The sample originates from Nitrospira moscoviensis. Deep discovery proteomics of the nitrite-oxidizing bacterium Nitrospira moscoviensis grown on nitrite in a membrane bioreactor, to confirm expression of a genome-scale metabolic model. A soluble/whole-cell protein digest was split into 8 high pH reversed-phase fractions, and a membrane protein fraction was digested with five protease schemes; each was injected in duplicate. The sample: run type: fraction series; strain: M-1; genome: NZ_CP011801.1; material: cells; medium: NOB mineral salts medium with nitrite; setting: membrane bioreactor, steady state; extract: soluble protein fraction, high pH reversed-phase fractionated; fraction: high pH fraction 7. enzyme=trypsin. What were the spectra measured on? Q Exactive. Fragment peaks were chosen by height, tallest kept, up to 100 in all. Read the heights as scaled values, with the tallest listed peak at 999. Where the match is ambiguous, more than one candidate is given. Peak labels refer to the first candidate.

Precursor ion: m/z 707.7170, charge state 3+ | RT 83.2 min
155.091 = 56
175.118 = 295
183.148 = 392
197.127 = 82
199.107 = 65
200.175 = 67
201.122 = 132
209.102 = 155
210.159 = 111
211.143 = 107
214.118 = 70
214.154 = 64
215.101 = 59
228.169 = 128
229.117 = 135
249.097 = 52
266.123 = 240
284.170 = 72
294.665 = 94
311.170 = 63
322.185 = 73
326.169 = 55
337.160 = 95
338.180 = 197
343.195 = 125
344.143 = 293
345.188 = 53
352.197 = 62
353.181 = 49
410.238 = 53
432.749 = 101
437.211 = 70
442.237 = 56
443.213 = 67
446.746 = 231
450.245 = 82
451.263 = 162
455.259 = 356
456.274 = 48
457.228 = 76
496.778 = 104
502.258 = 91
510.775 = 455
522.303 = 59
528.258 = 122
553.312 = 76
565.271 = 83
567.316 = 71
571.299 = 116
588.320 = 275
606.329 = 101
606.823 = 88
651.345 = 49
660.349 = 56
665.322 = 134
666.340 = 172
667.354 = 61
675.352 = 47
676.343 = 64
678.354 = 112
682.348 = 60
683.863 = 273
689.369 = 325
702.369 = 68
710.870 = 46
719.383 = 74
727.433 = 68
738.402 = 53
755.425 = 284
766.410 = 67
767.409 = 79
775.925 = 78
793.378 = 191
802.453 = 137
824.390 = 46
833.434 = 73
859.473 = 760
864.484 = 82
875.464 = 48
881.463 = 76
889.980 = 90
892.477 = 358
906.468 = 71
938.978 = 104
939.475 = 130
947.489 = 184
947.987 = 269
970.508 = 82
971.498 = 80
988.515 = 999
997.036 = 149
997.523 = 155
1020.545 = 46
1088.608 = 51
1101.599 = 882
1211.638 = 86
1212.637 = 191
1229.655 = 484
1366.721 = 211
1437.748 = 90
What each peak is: 175.118 y1; 200.175 a2; 201.122 int DL-CO; 209.102 int AH; 210.159 b2-H2O; 211.143 b2-NH3; 215.101 int VD; 228.169 b2; 229.117 int DL; 266.123 int HQ; 294.665 y4^2+; 322.185 int LAH; 326.169 b3-NH3; 337.160 int AHQ; 338.180 y2; 343.195 b3; 344.143 int DLD; 345.188 y5^2+; 352.197 int LTH; 437.211 int DLAH; 443.213 int VDLD; 446.746 b8^2+; 450.245 int LAHQ; 451.263 y3; 456.274 b4; 457.228 int DLDL; 502.258 b9-NH3^2+; 510.775 b9^2+; 567.316 b10^2+; 571.299 b5; 588.320 y4; 606.329 y10-H2O^2+; 606.823 y10-NH3^2+; 651.345 b12-H2O^2+; 660.349 b12^2+; 675.352 y11-NH3^2+; 683.863 y11^2+; 689.369 y5; 710.870 y12-NH3^2+; 719.383 y12^2+; 727.433 a7; 738.402 b7-NH3; 755.425 b7; 767.409 b14^2+; 775.925 y13^2+; 802.453 y6; 833.434 y14^2+; 859.473 y7; 864.484 a8; 875.464 b8-NH3; 881.463 y15-NH3^2+; 889.980 y15^2+; 892.477 b8; 938.978 y16-NH3^2+; 939.475 y16-NH3^2+ M+1; 947.489 y16^2+; 947.987 y16^2+ M+1; 970.508 y8-H2O; 971.498 y8-NH3; 988.515 y8; 1020.545 b9; 1101.599 y9; 1211.638 y10-H2O; 1212.637 y10-NH3; 1229.655 y10; 1366.721 y11; 1437.748 y12
Candidate: KVDLDLAHQIEGLTHLYR
Reliability: 99%
PTMs: none
Monoisotopic mass: 2120.1378 Da
Explained intensity: 77%
Backbone bonds with an ion: 16 of 17
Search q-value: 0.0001
Protein: DUF3209 domain-containing protein (NITMOv2_1591, A0A0K2GAP3)
Residues: 91-108
Organism: Nitrospira moscoviensis
Residues the ladder does not order: K1-V2